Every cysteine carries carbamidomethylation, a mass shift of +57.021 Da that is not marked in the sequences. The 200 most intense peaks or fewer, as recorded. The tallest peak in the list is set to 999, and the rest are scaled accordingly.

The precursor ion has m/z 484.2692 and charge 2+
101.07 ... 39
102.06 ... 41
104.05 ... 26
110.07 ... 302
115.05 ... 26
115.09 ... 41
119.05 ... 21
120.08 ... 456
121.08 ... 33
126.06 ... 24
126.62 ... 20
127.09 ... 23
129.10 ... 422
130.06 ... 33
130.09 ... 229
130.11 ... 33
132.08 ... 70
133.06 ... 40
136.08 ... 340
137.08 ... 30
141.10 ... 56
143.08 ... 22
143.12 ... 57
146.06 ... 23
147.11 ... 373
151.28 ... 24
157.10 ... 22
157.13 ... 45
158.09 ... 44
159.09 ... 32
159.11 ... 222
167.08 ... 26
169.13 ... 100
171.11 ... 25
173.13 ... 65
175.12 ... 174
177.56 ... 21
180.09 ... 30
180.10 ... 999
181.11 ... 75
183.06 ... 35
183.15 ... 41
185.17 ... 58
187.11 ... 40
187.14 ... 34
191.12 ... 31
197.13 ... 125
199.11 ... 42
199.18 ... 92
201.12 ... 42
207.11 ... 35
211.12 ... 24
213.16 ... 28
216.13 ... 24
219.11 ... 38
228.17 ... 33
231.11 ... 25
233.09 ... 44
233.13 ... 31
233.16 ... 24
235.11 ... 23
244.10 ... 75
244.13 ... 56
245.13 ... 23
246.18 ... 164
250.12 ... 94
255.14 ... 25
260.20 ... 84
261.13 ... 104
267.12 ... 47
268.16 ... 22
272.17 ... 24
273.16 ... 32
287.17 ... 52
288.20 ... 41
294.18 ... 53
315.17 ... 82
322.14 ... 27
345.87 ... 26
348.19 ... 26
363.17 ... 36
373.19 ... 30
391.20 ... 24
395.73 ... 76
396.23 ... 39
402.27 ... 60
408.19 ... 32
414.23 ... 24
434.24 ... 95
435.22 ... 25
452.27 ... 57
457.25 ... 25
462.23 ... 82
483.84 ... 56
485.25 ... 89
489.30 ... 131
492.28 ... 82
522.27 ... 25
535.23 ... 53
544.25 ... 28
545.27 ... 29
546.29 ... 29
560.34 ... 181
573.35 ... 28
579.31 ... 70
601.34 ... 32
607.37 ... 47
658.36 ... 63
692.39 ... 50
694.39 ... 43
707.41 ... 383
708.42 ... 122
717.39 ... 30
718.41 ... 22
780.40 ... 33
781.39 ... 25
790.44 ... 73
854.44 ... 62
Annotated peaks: 147.11 y(1) +K, 246.18 y(2) +V, 402.27 y(4) +GV, 489.30 y(5) +S, 560.34 y(6) +A, 707.41 y(7) +F, 854.44 y(8) +M(ox), 261.13 b(2) +LM(ox), 408.19 b(3) +F, 129.10 y(1)-H2O, 130.09 y(1)-NH3, 228.17 y(2)-H2O, 790.44 y(8)-CH4SO, 197.13 b(2)-CH4SO, 658.36 b(7)-CH4SO, 452.27 precursor-CH4SO^2, 244.13 internal SGV, 315.17 internal ASGV, 363.17 internal FASG, 104.05 immonium M, 120.08 immonium F, 121.08 immonium F iso1, 130.11 y(1)-H2O iso1, 245.13 internal SGV iso1, 708.42 y(7) iso1
Hits: {"LM(ox)FASGVVK": "99%"}
Modifications: oxidation on M2
Monoisotopic mass: 966.5208 Da
Precursor error: +3.1 ppm
Bonds covered: 7 of 8
Protein match: Lipase maturation factor 2 (LMF2, Q9BU23)
Location: 178-186
Organism: Homo sapiens
Neutral mass: 966.524 Da
Apparently also in the isolation window: NYLSPTFK (2+), giving 294.18 y(2), 391.20 b(3), 492.28 y(4), 579.31 y(5), 692.39 y(6)

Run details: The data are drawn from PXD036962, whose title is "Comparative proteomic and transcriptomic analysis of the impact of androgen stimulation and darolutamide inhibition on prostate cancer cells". This one is from Homo sapiens. Sample details: strain: VCaP; material: prostate cancer cell line. Digestion: trypsin. Instrument = Q Exactive Plus; fragmentation = HCD.